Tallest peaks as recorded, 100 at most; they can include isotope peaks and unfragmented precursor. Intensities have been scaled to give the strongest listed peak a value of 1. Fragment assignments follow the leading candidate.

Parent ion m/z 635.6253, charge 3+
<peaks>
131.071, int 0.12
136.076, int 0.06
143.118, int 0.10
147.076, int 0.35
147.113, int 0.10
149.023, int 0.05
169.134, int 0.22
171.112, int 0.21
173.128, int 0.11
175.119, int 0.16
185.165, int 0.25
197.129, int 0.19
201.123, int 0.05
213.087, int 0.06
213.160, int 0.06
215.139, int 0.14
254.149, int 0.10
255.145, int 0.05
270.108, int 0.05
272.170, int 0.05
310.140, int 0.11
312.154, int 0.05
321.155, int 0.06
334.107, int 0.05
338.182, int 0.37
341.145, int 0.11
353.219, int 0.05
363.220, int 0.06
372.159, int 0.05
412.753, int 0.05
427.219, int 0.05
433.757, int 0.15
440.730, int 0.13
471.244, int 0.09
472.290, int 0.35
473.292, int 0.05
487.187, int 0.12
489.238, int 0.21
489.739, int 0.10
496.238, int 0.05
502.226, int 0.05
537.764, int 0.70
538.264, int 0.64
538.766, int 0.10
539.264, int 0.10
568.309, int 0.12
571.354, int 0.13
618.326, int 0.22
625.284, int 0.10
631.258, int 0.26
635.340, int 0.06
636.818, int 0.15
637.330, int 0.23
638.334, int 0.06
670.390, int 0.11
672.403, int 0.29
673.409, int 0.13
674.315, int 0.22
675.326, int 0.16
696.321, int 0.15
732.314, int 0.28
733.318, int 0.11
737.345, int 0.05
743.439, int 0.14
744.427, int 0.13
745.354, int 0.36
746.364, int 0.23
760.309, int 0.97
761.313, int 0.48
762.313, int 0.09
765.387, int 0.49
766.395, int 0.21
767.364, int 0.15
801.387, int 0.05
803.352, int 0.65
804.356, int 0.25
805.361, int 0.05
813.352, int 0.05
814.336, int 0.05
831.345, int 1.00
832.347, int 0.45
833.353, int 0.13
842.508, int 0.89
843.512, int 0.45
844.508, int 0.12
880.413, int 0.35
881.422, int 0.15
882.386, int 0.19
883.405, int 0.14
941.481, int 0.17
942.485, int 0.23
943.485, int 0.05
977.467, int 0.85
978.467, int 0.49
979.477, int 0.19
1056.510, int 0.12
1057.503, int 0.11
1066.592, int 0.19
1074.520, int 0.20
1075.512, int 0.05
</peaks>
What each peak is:
- 175.119: y1 +R
- 338.182: y2 +Y
- 637.330: y5 +VAE
- 765.387: y7 +GA
- 880.413: y8 +D
- 977.467: y9 +P
- 489.238: y9(2+)
- 1074.520: y10 +P
- 537.764: y10(2+)
- 502.226: b4
- 760.309: b6 +EE
- 831.345: b7 +A
- 321.155: y2-NH3
- 1056.510: y10-H2O
- 732.314: a6
- 803.352: a7
- 270.108: internal PDG
- 310.140: internal PPD
- 341.145: internal PDGA
- 136.076: immonium Y
- 489.739: y9(2+) isotope
- 538.264: y10(2+) isotope
- 538.766: y10(2+) 2nd isotope
- 539.264: y10(2+) 3rd isotope
- 638.334: y5 isotope
- 733.318: a6 isotope
- 761.313: b6 isotope
- 762.313: b6 2nd isotope
- 766.395: y7 isotope
- 804.356: a7 isotope
- 805.361: a7 2nd isotope
- 832.347: b7 isotope
- 833.353: b7 2nd isotope
- 881.422: y8 isotope
- 978.467: y9 isotope
- 979.477: y9 2nd isotope
Best hit: RSEEEEAPPDGAVAEYR
Conf.: high
Modified residues: none
Elemental formula: C79H121N23O32
Mass error: -0.4 ppm
Backbone bonds with an ion: 9 of 16
From protein: Spliceosome-associated protein CWC27 homolog (CWC27, Q6UX04)
Protein positions: 345-361
Taxon: Homo sapiens
Residues the ladder does not order: R1-E4, G11-A12, V13-E15

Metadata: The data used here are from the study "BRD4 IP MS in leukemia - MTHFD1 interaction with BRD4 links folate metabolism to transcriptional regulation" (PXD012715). Organism: Homo sapiens. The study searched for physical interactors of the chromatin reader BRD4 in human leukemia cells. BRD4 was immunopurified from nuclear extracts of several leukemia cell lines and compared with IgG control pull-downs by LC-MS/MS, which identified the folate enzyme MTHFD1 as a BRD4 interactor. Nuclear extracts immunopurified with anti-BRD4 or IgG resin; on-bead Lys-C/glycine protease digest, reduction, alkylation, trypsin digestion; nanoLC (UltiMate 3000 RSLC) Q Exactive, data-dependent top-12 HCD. Sample conditions: material: nuclear extract of leukemia cells; extract: BRD4 immunopurification, on-bead digest. The proteins had been digested by trypsin. Measured on Q Exactive (HCD).